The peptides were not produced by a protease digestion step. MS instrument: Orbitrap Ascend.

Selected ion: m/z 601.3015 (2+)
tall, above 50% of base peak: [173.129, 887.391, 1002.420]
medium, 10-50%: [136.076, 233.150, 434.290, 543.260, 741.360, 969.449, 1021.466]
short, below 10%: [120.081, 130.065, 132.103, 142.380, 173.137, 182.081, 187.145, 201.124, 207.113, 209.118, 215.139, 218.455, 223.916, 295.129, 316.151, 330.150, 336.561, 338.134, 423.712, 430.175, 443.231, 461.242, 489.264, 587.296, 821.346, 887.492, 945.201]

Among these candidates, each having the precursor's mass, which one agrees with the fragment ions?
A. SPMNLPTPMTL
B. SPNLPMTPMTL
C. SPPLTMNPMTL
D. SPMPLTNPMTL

Answer: A (SPMNLPTPMTL).

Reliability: very strong
Ion assignments:
m/z 132.103: y1+
m/z 233.150: y2+
m/z 461.242: y4+
m/z 430.175: b4+
m/z 543.260: b5+
m/z 741.360: b7+
m/z 969.449: b9+
m/z 215.139: y2-H2O+
m/z 443.231: y4-H2O+